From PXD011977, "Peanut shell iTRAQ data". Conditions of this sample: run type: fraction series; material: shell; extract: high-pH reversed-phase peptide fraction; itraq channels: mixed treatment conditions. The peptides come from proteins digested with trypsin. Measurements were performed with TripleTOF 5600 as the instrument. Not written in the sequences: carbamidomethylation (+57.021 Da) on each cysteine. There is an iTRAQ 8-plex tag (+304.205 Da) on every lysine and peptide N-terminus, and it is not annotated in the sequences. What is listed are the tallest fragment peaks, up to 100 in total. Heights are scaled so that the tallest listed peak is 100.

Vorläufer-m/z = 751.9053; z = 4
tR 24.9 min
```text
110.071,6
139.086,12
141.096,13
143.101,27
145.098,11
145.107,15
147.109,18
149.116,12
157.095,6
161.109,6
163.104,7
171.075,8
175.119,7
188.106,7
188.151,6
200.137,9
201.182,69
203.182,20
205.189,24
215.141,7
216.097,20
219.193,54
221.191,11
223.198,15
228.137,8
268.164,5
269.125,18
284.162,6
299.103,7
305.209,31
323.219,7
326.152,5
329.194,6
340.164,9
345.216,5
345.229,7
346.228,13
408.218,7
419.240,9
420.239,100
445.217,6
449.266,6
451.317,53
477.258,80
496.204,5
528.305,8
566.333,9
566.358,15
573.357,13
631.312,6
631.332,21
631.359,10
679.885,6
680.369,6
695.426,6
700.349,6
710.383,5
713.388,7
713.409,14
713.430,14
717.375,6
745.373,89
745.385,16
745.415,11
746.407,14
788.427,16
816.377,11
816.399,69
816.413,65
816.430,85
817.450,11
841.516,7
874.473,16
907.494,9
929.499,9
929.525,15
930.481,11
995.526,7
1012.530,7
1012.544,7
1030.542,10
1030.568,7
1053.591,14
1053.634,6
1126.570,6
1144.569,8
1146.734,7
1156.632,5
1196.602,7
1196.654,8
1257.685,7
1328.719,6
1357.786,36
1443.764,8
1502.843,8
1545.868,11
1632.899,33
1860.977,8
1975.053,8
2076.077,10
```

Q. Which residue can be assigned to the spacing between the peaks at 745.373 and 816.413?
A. The difference is 71.040, which corresponds to alanine (A), residue mass 71.037.

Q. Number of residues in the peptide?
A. 20 residues in total.

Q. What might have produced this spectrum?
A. N[+0.9840]GPGNALTNLDSSTPDKFDK - 99%

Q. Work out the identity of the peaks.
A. 269.13 [int PGN]; 305.21 [intact tag]; 420.24 [b1]; 449.27 [a2]; 451.32 [y1]; 477.26 [b2]; 573.36 [y4 2+]; 631.33 [b4]; 713.41 [y3]; 717.38 [a5]; 745.37 [b5]; 816.41 [b6]; 874.47 [y10 2+]; 929.50 [b7]; 1012.53 [b8-H2O]; 1030.54 [b8]; 1126.57 [b9-H2O]; 1257.69 [b10]; 1357.79 [y6]; 1545.87 [y8]; 1632.90 [y9]; 1975.05 [y12]; 2076.08 [y13]

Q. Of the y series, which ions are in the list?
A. y1, y3, y4, y6, y8, y9, y10, y12 and y13.

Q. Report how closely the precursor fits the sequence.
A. The calculated m/z equals 751.9052; accordingly, the error equals +0.1 ppm.

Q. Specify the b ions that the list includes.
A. b1, b2, b4, b5, b6, b7, b8 and b10.

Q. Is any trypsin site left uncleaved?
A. Missed sites: 1, after K17.